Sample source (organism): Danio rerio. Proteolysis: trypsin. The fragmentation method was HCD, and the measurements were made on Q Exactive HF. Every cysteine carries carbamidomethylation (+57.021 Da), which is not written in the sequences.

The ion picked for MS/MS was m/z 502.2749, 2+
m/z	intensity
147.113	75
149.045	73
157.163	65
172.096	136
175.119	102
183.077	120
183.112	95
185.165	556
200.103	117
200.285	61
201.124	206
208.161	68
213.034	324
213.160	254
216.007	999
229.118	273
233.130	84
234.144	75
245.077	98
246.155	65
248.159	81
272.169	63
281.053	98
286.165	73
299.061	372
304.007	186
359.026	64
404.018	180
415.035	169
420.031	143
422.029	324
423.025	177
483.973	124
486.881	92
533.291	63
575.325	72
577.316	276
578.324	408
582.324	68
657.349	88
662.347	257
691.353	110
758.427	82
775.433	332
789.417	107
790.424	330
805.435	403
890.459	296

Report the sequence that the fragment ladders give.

The precursor has m/z 502.2749 and charge 2+, which gives a neutral mass of 1002.535 Da.

y series | from C-terminus | start H2O + H+ (19.018):
y1 147.113: +128.095 = K
y2 234.144: +87.031 = S
y 575.325: +341.181 = an unassigned stretch
y 662.347: +87.022 = S
y 775.433: +113.086 = L/I
y 890.459: +115.026 = D
Remaining mass between the last y ion and MH+: 113.08 = L/I

So far the sequence reads LDLS(341.181 Da)SK, with masses in place of the unread parts. L = Leu or Ile.

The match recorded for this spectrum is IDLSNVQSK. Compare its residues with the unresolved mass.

341.181: NVQ, 341.170 by calculation
Its calculated mass is 1002.535 Da, and the precursor gives 1002.535.

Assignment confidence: confident
Annotated peaks: 775.433: y7, 890.459: y8, 229.118: b2, 662.347: y6, 201.124: a2, 234.144: y2, 147.113: y1, 575.325: y5